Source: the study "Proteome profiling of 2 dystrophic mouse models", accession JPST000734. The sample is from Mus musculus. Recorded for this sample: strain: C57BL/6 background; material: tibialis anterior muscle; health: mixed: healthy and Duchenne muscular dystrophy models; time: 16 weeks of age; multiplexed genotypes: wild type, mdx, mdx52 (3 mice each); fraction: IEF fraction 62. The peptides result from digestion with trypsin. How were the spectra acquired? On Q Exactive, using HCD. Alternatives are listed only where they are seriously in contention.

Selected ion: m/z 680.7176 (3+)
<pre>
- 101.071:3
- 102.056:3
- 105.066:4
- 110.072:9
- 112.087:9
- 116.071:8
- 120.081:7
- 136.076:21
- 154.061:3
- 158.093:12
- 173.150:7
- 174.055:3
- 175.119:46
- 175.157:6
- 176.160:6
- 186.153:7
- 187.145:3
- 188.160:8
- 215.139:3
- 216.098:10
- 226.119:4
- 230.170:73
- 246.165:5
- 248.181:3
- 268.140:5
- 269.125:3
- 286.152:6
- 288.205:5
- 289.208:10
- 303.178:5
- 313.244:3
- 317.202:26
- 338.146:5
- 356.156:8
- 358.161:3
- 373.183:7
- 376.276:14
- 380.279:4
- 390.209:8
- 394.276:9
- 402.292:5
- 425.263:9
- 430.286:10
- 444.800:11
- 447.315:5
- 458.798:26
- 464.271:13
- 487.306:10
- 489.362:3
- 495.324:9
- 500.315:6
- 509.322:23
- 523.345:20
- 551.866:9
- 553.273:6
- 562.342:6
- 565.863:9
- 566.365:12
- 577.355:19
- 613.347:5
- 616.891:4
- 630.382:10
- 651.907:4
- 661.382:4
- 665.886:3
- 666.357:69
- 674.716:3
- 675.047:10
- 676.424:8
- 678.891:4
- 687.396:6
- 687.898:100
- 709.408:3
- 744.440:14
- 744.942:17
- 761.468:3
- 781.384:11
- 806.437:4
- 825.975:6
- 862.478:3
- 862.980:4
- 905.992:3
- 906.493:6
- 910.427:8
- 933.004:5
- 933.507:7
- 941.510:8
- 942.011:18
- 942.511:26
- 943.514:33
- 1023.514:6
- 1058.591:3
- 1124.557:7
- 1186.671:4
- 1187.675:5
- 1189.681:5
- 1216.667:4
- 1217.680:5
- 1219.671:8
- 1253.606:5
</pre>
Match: (tmt)-SIK(tmt)ETLEDLYSQR
Chance of being right: 0.99
Competing matches: none close
PTMs: a TMT 6/10/11-plex tag on the N-terminus and a TMT 6/10/11-plex tag on K3; Formula: C84[13C]8H152N20[15N]2O29; Theoretical neutral mass: 2039.1305 Da; Explained intensity: 61%; Bond coverage: 12 of 12; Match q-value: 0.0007; From protein: Xin actin-binding repeat-containing protein 2 (Xirp2, Q4U4S6); Position in protein: 1322-1334; Taxon: Mus musculus; Precursor neutral mass: 2039.131 Da
Peak labels:
687.898,b8 2+
230.170,tag ion
666.357,y5
175.119,y1
317.202,b1
458.798,b4 2+
509.322,b5 2+
136.076,immonium Y
744.942,b9 2+ iso1
744.440,b9 2+
566.365,b6 2+ iso1
158.093,y1-NH3
781.384,y6
630.382,b7 2+
430.286,b2
216.098,internal SQ
289.208,a1
675.047,precursor-NH3 3+
487.306,internal K(tmt)E
565.863,b6 2+
112.087,immonium R-NH3
394.276,b3 2+
910.427,y7
390.209,y3
373.183,y3-NH3
1124.557,y9
553.273,y4
286.152,y2-NH3
1023.514,y8
500.315,b5-H2O 2+
825.975,b10 2+
402.292,a2
303.178,y2
1253.606,y10
678.891,b8-H2O 2+
862.980,y12 2+ iso1
102.056,immonium E
674.716,precursor-H2O 3+
358.161,internal LED
215.139,internal TL
862.478,y12 2+
187.145,internal TL-CO
101.071,immonium Q